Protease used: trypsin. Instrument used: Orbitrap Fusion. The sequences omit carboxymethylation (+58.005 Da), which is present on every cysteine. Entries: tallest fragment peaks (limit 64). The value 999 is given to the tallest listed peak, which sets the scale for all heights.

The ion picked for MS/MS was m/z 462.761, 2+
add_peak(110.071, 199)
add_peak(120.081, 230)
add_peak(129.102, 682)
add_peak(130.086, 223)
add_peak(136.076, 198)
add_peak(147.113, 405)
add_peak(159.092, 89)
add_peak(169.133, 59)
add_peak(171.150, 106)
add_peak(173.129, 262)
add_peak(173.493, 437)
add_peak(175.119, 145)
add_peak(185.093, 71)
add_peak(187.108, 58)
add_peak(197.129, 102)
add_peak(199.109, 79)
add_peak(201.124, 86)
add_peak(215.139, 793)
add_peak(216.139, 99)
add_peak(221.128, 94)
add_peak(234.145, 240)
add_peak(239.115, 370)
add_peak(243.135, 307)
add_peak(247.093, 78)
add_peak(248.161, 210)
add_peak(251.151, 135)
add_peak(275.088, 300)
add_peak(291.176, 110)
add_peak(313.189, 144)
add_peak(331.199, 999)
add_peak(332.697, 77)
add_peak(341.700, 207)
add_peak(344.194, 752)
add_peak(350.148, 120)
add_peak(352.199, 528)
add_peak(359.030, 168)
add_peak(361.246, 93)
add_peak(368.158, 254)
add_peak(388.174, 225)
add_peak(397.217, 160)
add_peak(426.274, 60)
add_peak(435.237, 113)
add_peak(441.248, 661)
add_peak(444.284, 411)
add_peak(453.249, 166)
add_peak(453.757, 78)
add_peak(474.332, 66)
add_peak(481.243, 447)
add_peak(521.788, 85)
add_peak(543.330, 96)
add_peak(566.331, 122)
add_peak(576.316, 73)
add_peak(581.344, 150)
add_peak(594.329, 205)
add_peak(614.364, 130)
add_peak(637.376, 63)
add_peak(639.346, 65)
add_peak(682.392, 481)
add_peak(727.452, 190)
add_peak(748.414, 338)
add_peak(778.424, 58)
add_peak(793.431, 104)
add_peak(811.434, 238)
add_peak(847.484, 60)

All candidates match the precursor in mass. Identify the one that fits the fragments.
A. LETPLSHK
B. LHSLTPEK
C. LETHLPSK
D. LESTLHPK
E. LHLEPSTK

C
Match counts for b and y ions: 8 for A, 4 for B, 12 for C, 6 for D and 5 for E.

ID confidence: 99%
Labelled peaks: 110.071 (immonium H) | 129.102 (y1-H2O+) | 130.086 (y1-NH3+) | 147.113 (y1+) | 185.093 (internal PS) | 215.139 (a2+) | 234.145 (y2+) | 239.115 (internal TH) | 243.135 (b2+) | 251.151 (internal HL) | 291.176 (y5++) | 313.189 (y3-H2O+) | 331.199 (y3+) | 332.697 (y6-H2O++) | 341.700 (y6++) | 350.148 (internal ETH-H2O) | 352.199 (internal THL) | 368.158 (internal ETH) | 397.217 (y7-H2O++) | 426.274 (y4-H2O+) | 435.237 (internal HLPS) | 444.284 (y4+) | 453.249 (a4+) | 453.757 (parent-H2O++) | 481.243 (b4+) | 566.331 (a5+) | 576.316 (b5-H2O+) | 581.344 (y5+) | 594.329 (b5+) | 682.392 (y6+) | 793.431 (y7-H2O+) | 811.434 (y7+)